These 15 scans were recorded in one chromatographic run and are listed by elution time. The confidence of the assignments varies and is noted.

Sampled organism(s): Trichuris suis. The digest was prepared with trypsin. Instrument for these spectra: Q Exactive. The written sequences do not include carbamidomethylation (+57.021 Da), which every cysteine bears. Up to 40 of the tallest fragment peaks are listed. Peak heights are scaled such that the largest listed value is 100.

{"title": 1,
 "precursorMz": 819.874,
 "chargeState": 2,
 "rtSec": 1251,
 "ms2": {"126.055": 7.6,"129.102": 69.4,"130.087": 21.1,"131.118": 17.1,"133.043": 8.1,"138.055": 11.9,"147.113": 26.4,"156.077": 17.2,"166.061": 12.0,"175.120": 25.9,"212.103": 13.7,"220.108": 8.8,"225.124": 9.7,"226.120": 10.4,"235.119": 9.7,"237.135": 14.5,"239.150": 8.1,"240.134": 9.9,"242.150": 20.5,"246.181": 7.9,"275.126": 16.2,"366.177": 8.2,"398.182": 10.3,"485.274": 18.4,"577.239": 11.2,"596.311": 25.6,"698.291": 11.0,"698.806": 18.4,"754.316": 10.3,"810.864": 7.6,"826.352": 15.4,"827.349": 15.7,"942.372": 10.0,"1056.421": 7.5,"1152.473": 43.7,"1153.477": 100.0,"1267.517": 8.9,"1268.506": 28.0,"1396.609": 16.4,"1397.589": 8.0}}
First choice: IQKDPNDQCSFER via the M+2 peak, probability 40%; or IQKDPNDQ(+0.98)CSFER via the M+1 peak, probability 30%; or IQKDPN(+0.98)DQCSFER via the M+1 peak, probability 30%
Marked peaks (top candidate): 175.120: y1 +R | 698.291: y5 | 826.352: y6 +Q | 1152.473: y9 +PND | 1267.517: y10 +D | 242.150: b2 +IQ | 485.274: b4 +KD | 225.124: b2-NH3 | 133.043: imm(C(cam)) | 827.349: y6 iso1 | 1153.477: y9 iso1

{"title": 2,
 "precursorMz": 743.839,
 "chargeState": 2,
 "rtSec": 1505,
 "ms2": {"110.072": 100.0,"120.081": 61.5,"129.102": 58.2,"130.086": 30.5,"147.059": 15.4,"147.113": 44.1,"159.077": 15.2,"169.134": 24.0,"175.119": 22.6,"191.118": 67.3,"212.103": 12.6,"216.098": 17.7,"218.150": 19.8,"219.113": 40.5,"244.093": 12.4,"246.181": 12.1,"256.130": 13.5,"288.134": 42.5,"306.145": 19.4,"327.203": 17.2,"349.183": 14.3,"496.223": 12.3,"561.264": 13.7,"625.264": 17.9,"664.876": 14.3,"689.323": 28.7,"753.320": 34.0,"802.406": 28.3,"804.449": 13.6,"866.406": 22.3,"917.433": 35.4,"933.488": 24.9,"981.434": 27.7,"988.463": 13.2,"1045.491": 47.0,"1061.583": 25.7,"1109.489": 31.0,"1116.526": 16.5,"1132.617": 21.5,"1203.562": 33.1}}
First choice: AFSAGADIQEM(+15.99)SSR via the M+1 peak, probability 99%
Marked peaks: 175.119: y1 +R | 349.183: y3 +SS | 496.223: y4 +M(+15.99) | 625.264: y5 +E | 753.320: y6 +Q | 866.406: y7 +I | 981.434: y8 +D | 1109.489: y10 +GA | 219.113: b2 +AF | 306.145: b3 +S | 561.264: y5-CH4SO | 689.323: y6-CH4SO | 802.406: y7-CH4SO | 917.433: y8-CH4SO | 1045.491: y10-CH4SO | 1116.526: y11-CH4SO | 1203.562: y12-CH4SO | 288.134: b3-H2O | 191.118: a2 | 216.098: SAG internal | 244.093: GAD internal | 120.081: imm(F)

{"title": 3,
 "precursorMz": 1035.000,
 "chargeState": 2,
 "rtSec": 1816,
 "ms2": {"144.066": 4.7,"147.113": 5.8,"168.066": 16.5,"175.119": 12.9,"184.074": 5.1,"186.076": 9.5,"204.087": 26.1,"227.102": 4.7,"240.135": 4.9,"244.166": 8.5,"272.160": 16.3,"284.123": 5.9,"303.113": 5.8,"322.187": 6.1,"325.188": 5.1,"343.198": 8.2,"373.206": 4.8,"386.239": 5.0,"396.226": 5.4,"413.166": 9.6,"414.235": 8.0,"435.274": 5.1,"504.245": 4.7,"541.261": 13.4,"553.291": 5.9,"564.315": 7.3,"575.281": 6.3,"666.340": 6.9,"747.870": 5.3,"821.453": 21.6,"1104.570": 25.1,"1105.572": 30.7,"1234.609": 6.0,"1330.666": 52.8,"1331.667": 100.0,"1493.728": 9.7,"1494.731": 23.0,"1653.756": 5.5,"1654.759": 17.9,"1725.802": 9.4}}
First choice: TGLAACYPEPADKEEFIR via the M+2 peak, probability 99%
Marked peaks: 175.119: y1 +R | 435.274: y3 +FI | 564.315: y4 +E | 821.453: y6 +KE | 1104.570: y9 +PAD | 1330.666: y11 +PE | 1493.728: y12 +Y | 1653.756: y13 +C | 272.160: b3 +TGL | 343.198: b4 +A | 414.235: b5 +A | 325.188: b4-H2O | 396.226: b5-H2O | 244.166: a3 | 386.239: a5 | 284.123: PAD internal | 303.113: AAC internal | 413.166: EPAD internal | 541.261: PADKE internal | 1105.572: y9 iso1 | 1331.667: y11 iso1 | 1494.731: y12 iso1 | 1654.759: y13 iso1

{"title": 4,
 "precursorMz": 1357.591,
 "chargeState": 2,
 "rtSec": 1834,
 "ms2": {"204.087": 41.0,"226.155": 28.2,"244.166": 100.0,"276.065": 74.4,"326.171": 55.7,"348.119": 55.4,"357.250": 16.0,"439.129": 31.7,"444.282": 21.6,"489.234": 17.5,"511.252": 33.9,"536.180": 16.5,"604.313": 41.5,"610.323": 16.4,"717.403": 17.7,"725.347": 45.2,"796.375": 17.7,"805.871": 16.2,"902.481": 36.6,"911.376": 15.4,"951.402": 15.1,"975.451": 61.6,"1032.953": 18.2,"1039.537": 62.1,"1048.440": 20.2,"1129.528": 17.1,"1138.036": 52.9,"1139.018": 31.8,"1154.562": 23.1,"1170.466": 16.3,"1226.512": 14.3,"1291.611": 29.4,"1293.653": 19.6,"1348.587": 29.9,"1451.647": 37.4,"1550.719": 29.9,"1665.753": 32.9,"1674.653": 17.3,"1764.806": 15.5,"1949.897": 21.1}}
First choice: DCYPLDGQVDVCHDHGQICSLPK via the M+1 peak, probability 99%
Marked peaks: 244.166: y2 +PK | 357.250: y3 +L | 444.282: y4 +S | 604.313: y5 +C | 717.403: y6 +I | 902.481: y8 +GQ | 1039.537: y9 +H | 1154.562: y10 +D | 1291.611: y11 +H | 1451.647: y12 +C | 1550.719: y13 +V | 1665.753: y14 +D | 1764.806: y15 +V | 1949.897: y17 +GQ | 975.451: y17²⁺ | 1138.036: y20²⁺ +PLD | 276.065: b2 +DC | 439.129: b3 +Y | 536.180: b4 +P | 1048.440: b9 | 1674.653: b14 | 226.155: y2-H2O | 1129.528: y20-NH3²⁺ | 1170.466: b20-NH3²⁺ | 1226.512: b21-H2O²⁺ | 1348.587: precursor-NH3²⁺ | 326.171: PLD internal | 489.234: YPLD internal | 511.252: PLDGQ internal | 610.323: PLDGQV internal

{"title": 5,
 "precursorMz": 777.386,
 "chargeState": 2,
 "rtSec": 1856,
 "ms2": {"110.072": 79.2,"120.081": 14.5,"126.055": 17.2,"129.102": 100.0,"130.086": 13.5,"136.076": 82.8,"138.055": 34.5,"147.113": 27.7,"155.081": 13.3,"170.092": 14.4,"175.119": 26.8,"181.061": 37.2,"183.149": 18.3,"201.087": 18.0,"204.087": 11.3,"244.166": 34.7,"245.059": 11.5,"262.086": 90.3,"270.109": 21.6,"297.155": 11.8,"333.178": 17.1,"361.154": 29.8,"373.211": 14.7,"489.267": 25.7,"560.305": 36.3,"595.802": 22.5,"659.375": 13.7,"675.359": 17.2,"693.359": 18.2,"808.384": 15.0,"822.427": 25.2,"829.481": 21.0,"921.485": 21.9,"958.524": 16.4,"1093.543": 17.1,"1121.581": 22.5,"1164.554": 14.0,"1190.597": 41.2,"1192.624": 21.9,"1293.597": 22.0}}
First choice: NM(+15.99)VAYEGLVAGVGEK via the M+1 peak, probability 99%
Marked peaks: 147.113: y1 +K | 333.178: y3 +GE | 489.267: y5 +GV | 560.305: y6 +A | 659.375: y7 +V | 829.481: y9 +GL | 958.524: y10 +E | 1121.581: y11 +Y | 1192.624: y12 +A | 262.086: b2 +NM(+15.99) | 361.154: b3 +V | 129.102: y1-H2O | 130.086: y1-NH3 | 245.059: b2-NH3 | 297.155: b3-CH4SO | 136.076: imm(Y)

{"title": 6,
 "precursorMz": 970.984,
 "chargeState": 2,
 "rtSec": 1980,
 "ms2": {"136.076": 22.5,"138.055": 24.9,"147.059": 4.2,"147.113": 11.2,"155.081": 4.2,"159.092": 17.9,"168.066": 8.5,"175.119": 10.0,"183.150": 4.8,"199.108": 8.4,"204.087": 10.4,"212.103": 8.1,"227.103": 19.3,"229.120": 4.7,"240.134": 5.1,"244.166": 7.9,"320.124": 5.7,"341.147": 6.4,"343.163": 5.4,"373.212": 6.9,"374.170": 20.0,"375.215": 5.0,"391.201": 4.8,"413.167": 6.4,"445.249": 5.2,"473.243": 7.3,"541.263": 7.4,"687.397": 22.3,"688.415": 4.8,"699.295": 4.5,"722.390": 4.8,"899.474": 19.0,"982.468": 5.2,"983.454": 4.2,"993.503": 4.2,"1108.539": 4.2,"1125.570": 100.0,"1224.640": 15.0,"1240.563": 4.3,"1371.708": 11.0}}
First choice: IDNPEFVPEPDLHVYR via the M+1 peak, probability 99%
Marked peaks: 175.119: y1 +R | 687.397: y5 | 899.474: y7 +PD | 1125.570: y9 +PE | 1224.640: y10 +V | 1371.708: y11 +F | 229.120: b2 +ID | 343.163: b3 +N | 1108.539: y9-NH3 | 699.295: b6-NH3 | 199.108: PE-CO internal | 212.103: NP internal | 227.103: PE internal | 341.147: NPE internal | 374.170: PEF internal | 473.243: PEFV internal | 136.076: imm(Y)

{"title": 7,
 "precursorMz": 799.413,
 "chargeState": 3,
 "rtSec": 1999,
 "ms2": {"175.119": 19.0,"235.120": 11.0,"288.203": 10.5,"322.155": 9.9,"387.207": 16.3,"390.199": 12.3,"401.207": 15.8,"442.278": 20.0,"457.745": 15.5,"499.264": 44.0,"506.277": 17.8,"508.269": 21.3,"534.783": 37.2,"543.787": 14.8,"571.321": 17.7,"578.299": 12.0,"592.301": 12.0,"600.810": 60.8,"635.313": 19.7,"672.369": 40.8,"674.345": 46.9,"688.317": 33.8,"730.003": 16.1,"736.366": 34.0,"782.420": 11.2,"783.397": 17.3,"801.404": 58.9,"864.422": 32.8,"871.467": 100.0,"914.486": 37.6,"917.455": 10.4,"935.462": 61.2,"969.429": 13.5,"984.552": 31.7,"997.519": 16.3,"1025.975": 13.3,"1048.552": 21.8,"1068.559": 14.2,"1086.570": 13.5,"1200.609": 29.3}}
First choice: NGLHHEILTANFLAQTEALM(+15.99)R via the M+1 peak, probability 99%
Marked peaks: 175.119: y1 +R | 322.155: y2 +M(+15.99) | 506.277: y4 +AL | 635.313: y5 +E | 736.366: y6 +T | 864.422: y7 +Q | 935.462: y8 +A | 1048.552: y9 +L | 688.317: b6 | 801.404: b7 +I | 401.207: b7²⁺ | 914.486: b8 +L | 457.745: b8²⁺ | 508.269: b9²⁺ +T | 1086.570: b10 +A | 543.787: b10²⁺ | 1200.609: b11 +N | 600.810: b11²⁺ | 674.345: b12²⁺ +F | 442.278: y4-CH4SO | 571.321: y5-CH4SO | 672.369: y6-CH4SO | 871.467: y8-CH4SO | 917.455: y8-H2O | 984.552: y9-CH4SO | 783.397: b7-H2O | 997.519: b9-H2O | 499.264: b9-H2O²⁺ | 1068.559: b10-H2O | 534.783: b10-H2O²⁺ | 592.301: b11-NH3²⁺

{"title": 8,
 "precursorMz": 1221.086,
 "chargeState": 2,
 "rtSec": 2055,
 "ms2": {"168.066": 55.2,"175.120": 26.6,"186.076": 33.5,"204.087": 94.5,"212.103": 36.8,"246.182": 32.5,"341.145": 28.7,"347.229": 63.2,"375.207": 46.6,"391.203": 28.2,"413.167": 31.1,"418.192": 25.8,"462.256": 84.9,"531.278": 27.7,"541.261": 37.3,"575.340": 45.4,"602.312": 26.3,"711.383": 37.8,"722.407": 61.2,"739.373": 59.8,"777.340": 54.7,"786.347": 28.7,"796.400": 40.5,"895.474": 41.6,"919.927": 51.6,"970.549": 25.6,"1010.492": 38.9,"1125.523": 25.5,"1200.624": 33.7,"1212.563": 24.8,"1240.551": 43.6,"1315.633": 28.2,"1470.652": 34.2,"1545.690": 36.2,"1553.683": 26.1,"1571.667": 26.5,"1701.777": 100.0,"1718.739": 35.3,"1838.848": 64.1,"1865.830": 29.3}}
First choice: TSTQLAHGVDDDTETFFIDTVK via the M+1 peak, probability 99%
Marked peaks: 246.182: y2 +VK | 347.229: y3 +T | 462.256: y4 +D | 575.340: y5 +I | 722.407: y6 +F | 1200.624: y10 | 1315.633: y11 +D | 1545.690: y13 +DD | 1701.777: y15 +GV | 1838.848: y16 +H | 919.927: y16²⁺ | 418.192: b4 | 531.278: b5 +L | 602.312: b6 +A | 739.373: b7 +H | 796.400: b8 +G | 895.474: b9 +V | 1010.492: b10 +D | 1125.523: b11 +D | 1240.551: b12 +D | 1470.652: b14 +TE | 1571.667: b15 +T | 786.347: b15²⁺ | 1718.739: b16 +F | 1865.830: b17 +F | 1553.683: b15-H2O | 777.340: b15-H2O²⁺ | 711.383: a7

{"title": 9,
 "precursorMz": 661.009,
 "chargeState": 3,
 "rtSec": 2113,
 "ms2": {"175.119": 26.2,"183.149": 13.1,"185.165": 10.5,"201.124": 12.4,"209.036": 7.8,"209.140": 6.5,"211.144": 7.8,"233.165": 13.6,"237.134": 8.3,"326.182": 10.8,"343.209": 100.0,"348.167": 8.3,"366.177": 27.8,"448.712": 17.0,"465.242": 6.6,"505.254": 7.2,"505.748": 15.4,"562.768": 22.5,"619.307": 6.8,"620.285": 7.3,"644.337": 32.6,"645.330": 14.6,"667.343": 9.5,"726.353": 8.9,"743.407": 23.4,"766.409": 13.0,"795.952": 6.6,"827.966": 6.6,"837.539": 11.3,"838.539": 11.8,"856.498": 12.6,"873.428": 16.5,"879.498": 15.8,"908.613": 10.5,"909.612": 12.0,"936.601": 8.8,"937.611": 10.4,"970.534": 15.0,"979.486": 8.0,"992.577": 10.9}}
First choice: DLHVNFFHNLVSVDPAR via the M+1 peak, probability 99%
Marked peaks: 175.119: y1 +R | 343.209: y3 +PA | 644.337: y6 +SVD | 743.407: y7 +V | 856.498: y8 +L | 970.534: y9 +N | 366.177: b3 +DLH | 465.242: b4 +V | 726.353: b6 +NF | 873.428: b7 +F | 505.748: b8²⁺ +H | 562.768: b9²⁺ +N | 619.307: b10²⁺ +L | 326.182: y3-NH3 | 348.167: b3-H2O | 201.124: a2 | 209.140: HV-CO internal | 237.134: HV internal

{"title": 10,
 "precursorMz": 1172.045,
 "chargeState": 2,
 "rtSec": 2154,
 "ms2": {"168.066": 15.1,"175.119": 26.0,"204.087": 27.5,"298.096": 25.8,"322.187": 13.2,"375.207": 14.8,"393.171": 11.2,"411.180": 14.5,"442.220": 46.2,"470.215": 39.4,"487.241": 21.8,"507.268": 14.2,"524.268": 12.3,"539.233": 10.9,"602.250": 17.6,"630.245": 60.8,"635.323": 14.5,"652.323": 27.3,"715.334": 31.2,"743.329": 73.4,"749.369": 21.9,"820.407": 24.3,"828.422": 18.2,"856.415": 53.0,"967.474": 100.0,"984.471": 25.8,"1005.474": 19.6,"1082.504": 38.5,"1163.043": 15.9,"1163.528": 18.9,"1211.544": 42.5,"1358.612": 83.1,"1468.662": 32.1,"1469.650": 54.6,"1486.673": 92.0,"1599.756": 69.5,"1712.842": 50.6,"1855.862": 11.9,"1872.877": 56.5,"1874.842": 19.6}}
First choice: FGQHCLIQFEDFANQNAFR via the M+1 peak, probability 99%
Marked peaks: 175.119: y1 +R | 322.187: y2 +F | 507.268: y4 +NA | 635.323: y5 +Q | 749.369: y6 +N | 820.407: y7 +A | 967.474: y8 +F | 1082.504: y9 +D | 1211.544: y10 +E | 1358.612: y11 +F | 1486.673: y12 +Q | 1599.756: y13 +I | 1712.842: y14 +L | 1872.877: y15 +C | 1005.474: y16²⁺ +H | 470.215: b4 | 630.245: b5 +C | 743.329: b6 +L | 856.415: b7 +I | 984.471: b8 +Q | 1468.662: y12-H2O | 1469.650: y12-NH3 | 442.220: a4 | 602.250: a5 | 715.334: a6 | 828.422: a7 | 298.096: HC internal | 411.180: HCL internal | 524.268: HCLI internal

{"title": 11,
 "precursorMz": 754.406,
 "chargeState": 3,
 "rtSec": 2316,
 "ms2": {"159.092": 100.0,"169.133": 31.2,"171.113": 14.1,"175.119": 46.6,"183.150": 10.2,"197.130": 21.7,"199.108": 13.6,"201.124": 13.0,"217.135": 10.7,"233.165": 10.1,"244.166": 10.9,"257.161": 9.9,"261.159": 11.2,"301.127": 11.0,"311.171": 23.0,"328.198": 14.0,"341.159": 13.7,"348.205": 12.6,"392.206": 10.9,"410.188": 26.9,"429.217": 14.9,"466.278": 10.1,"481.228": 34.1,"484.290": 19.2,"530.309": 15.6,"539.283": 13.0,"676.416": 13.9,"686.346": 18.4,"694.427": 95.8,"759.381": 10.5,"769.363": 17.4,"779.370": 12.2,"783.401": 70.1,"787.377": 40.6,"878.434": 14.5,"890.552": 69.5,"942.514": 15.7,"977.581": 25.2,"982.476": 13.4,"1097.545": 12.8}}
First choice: TPTFPGWPVNWSPVPIHTVK via the M+1 peak, probability 90%
Marked peaks: 484.290: y4 | 694.427: y6 +PI | 890.552: y8 +PV | 977.581: y9 +S | 199.108: b2 +TP | 787.377: b7 | 1097.545: b10 +PVN | 466.278: y4-H2O | 676.416: y6-H2O | 429.217: b4-H2O | 769.363: b7-H2O | 171.113: a2 | 759.381: a7 | 169.133: PV-CO internal | 197.130: PV internal | 201.124: TV internal | 311.171: PVN internal | 341.159: PGW internal | 348.205: PIH internal | 159.092: imm(W)

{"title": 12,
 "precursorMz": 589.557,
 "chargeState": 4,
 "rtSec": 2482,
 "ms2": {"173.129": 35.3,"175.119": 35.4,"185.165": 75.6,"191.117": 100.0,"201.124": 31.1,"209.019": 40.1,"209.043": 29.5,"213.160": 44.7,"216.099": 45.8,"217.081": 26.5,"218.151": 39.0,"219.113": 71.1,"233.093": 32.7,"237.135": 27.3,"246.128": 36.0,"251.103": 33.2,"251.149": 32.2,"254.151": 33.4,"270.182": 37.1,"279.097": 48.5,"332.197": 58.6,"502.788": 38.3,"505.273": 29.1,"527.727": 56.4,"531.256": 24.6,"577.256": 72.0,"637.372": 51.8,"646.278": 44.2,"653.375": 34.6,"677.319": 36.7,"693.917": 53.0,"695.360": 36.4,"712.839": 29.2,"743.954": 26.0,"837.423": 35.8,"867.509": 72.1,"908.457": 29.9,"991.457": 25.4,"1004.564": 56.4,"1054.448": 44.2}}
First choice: AFLVASEVLASLVSEKDM(+15.99)SEGR via the M+1 peak, probability 90%
Marked peaks: 175.119: y1 +R | 1054.448: y9 | 527.727: y9²⁺ | 577.256: y10²⁺ +V | 677.319: y12²⁺ +SL | 712.839: y13²⁺ +A | 219.113: b2 +AF | 332.197: b3 +L | 216.099: y4-NH3²⁺ | 531.256: y5-CH4SO | 646.278: y6-CH4SO | 191.117: a2

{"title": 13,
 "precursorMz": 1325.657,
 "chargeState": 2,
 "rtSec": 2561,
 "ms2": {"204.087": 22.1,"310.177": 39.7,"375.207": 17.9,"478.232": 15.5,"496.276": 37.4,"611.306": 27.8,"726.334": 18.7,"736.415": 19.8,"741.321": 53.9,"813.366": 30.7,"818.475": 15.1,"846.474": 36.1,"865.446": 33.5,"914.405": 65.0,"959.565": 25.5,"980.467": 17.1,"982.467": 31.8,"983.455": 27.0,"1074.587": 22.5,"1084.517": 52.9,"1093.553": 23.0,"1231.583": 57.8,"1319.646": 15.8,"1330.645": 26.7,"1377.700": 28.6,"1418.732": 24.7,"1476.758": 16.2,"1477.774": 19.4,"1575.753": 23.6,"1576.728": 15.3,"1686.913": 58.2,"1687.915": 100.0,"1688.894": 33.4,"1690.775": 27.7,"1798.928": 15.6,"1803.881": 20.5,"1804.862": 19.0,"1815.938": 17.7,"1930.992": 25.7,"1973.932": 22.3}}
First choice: KFLESAGLIDNMVFGITSDDSVYK via the M+1 peak, probability 99%
Marked peaks: 310.177: y2 +YK | 496.276: y4 +SV | 611.306: y5 +D | 726.334: y6 +D | 813.366: y7 +S | 914.405: y8 +T | 1084.517: y10 +GI | 1231.583: y11 +F | 1330.645: y12 +V | 1575.753: y14 +NM | 1690.775: y15 +D | 1803.881: y16 +I | 1973.932: y18 +GL | 846.474: b8 | 959.565: b9 +I | 1074.587: b10 +D | 1319.646: b12 +NM | 1418.732: b13 +V | 818.475: a8

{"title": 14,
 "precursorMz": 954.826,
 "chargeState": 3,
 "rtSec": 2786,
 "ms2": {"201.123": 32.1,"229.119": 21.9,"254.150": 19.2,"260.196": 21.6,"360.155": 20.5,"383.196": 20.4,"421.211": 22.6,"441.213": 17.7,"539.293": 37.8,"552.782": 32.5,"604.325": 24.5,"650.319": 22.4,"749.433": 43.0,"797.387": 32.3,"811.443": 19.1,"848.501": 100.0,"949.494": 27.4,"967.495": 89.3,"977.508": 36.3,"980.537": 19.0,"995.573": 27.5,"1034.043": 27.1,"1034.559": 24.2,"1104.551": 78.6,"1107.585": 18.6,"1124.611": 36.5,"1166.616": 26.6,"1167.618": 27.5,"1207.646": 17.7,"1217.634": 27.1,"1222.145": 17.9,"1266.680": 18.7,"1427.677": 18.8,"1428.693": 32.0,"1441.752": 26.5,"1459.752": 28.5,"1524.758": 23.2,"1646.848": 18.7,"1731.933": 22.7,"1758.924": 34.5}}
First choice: RPEGVPLVFETFSWLHGIFTGACLK via the M+1 peak, probability 90%
Marked peaks: 260.196: y2 +LK | 383.196: b3 +RPE | 539.293: b5 +GV | 749.433: b7 +PL | 848.501: b8 +V | 995.573: b9 +F | 1124.611: b10 +E | 1459.752: b13 +TFS | 1758.924: b15 +WL | 949.494: y9-NH3 | 1104.551: y19-H2O²⁺ | 1107.585: b10-NH3 | 1207.646: b11-H2O | 604.325: b11-H2O²⁺ | 1441.752: b13-H2O | 254.150: GVP internal

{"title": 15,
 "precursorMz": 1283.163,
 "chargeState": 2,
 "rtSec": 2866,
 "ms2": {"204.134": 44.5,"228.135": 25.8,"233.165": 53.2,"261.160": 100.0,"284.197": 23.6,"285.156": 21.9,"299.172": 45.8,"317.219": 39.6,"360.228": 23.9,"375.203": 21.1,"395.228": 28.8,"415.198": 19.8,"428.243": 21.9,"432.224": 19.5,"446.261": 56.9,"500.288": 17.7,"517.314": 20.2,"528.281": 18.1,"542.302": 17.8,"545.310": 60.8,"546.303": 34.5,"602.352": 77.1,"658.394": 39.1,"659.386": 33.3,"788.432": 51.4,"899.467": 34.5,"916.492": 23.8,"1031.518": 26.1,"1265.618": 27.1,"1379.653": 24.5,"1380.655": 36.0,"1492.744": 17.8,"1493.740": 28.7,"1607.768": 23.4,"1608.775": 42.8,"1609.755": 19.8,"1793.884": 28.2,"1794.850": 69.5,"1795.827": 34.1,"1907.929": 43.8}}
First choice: IFVQGIIWDIN(+0.98)SFDQWGVELGK, probability 95%
Marked peaks: 204.134: y2 +GK | 317.219: y3 +L | 446.261: y4 +E | 602.352: y6 +GV | 788.432: y7 +W | 916.492: y8 +Q | 1031.518: y9 +D | 1265.618: y11 +SF | 1380.655: y12 +N(+0.98) | 1493.740: y13 +I | 1608.775: y14 +D | 1794.850: y15 +W | 1907.929: y16 +I | 261.160: b2 +IF | 360.228: b3 +V | 545.310: b5 +QG | 658.394: b6 +I | 899.467: y8-NH3 | 528.281: b5-NH3 | 233.165: a2 | 517.314: a5 | 228.135: VQ internal | 284.197: GII internal | 285.156: VQG internal | 299.172: QGI internal | 375.203: FVQ internal | 415.198: IWD internal | 432.224: FVQG internal